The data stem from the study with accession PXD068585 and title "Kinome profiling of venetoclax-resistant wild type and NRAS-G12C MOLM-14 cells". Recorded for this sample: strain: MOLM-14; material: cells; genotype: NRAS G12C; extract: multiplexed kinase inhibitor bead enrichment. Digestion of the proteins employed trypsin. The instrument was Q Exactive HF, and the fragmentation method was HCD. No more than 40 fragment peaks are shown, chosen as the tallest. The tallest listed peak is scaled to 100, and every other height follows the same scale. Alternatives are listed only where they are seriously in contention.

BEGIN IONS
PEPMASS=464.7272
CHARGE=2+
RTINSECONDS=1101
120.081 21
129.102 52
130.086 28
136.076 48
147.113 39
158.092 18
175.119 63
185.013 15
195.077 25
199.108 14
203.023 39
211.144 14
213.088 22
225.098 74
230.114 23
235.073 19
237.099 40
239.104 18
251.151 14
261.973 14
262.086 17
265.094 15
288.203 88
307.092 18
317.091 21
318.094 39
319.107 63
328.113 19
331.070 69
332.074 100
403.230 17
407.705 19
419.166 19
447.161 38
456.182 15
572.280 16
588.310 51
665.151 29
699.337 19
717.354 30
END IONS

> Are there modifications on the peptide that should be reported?
None to report.

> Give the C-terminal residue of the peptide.
R = arginine.

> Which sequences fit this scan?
{"NPEGQDLR": "99%"}

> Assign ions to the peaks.
158.092,y1-NH3
175.119,y1
195.077,b2-NH3
288.203,y2
403.230,y3
407.705,y7 2+
588.310,y5
699.337,y6-H2O
717.354,y6

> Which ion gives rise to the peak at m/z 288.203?
m/z 288.203 is due to y2, that is, the last 2 residues (LR), charge 1+.

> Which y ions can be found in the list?
y1, y2, y3, y5, y6 and y7.

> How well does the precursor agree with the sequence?
The calculated m/z comes out at 464.7278, for an error of -1.2 ppm.